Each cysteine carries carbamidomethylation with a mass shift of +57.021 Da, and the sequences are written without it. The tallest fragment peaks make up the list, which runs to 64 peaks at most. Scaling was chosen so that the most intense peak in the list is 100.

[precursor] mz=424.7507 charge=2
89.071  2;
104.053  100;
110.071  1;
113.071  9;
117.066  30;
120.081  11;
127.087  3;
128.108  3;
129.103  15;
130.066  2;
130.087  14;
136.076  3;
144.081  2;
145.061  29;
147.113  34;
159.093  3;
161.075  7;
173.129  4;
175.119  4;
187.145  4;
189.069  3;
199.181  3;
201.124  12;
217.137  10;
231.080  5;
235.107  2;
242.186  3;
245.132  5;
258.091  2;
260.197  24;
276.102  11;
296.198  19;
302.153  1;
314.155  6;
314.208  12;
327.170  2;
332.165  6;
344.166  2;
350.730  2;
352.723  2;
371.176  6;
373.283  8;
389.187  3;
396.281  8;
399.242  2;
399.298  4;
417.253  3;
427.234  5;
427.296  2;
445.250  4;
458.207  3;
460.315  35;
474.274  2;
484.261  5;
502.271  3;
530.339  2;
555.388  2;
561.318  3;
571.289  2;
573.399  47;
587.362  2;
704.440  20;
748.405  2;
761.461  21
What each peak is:
  104.053 imm. M
  117.066 a2
  129.103 y1-H2O
  130.087 y1-NH3
  145.061 b2
  147.113 y1
  161.075 internal GM-CO
  173.129 internal LS-CO
  189.069 internal GM
  201.124 internal LS
  217.137 internal ML-CO
  242.186 y2-H2O
  245.132 internal ML
  258.091 b3-H2O
  260.197 y2
  276.102 b3
  296.198 internal LSL-H2O
  302.153 internal GML
  314.155 internal MLS-H2O
  314.208 internal LSL
  332.165 internal MLS
  352.723 y6++
  371.176 b4-H2O
  373.283 y3
  389.187 b4
  427.296 internal LSLI
  445.250 internal MLSL
  458.207 b5-H2O
  460.315 y4
  555.388 y5-H2O
  571.289 b6-H2O
  573.399 y5
  704.440 y6
  761.461 y7
Peptide call: SGMLSLIK (99%)
Molecular formula: C37H69N9O11S | Monoisotopic mass: 847.4837 Da | Share of listed intensity explained: 83% | Cleavages seen: 7 of 7 | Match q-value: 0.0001 | Precursor neutral mass: 847.487 Da | Residues the ladder does not order: none

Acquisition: Organism of origin: Bombyx mori. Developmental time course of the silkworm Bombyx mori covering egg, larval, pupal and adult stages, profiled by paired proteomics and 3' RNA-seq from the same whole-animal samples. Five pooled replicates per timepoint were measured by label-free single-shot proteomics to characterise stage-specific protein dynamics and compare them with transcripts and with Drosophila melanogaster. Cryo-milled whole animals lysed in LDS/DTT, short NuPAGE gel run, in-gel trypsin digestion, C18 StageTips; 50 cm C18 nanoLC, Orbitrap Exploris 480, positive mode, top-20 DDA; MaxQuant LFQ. Sample conditions: material: whole animal; time: pupa, day 3 post-pupation; stage: pupa. Protease for the digest: trypsin. Data were collected with HCD fragmentation on Orbitrap Exploris 480.